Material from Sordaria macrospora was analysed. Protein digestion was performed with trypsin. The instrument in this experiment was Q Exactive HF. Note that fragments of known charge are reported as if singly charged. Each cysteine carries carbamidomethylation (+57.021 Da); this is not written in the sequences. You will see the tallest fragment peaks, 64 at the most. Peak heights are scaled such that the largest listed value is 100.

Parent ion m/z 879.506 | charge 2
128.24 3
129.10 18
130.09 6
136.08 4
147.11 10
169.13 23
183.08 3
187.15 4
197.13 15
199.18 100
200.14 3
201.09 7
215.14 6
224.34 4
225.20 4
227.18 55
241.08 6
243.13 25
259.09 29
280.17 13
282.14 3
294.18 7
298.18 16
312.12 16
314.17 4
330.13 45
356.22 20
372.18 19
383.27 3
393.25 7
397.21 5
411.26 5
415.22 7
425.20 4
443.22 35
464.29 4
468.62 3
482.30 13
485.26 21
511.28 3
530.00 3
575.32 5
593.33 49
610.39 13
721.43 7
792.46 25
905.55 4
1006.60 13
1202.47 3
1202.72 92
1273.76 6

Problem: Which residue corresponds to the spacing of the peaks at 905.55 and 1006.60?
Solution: The residue mass of threonine (T) is 101.05, which matches the gap of 101.05.

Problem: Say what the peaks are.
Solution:
147.11  y1 +K
294.18  y2 +F
593.33  y5 +PTT
721.43  y6 +K
792.46  y7 +A
905.55  y8 +I
1006.60  y9 +T
1202.72  y11 +PV
1273.76  y12 +A
227.18  b2 +II
356.22  b3 +E
485.26  b4 +E
129.10  y1-18
130.09  y1-17
575.32  y5-18
199.18  a2
169.13  internal PV-28
183.08  internal EA-18
187.15  internal TI-28
197.13  internal PV
200.14  internal AK
201.09  internal EA
215.14  internal TI
241.08  internal EE-18
243.13  internal IE
259.09  internal EE
280.17  internal PVT-18
298.18  internal PVT
312.12  internal EEA-18
330.13  internal EEA
372.18  internal IEE
397.21  internal EAPV
411.26  internal PVTI
443.22  internal IEEA
482.30  internal PVTIA
610.39  internal PVTIAK

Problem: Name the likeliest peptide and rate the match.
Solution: IIEEAPVTIAKPTTFK, probability 99%

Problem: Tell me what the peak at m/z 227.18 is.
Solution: m/z 227.18, ion b2, the first 2 residues (II), charge 1+.

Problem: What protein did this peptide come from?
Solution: Biotin carboxylase (SMACR_09567, A0A8S8ZG96), residues 320 to 335.

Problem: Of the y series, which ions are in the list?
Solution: y1, y2, y5, y6, y7, y8, y9, y11 and y12.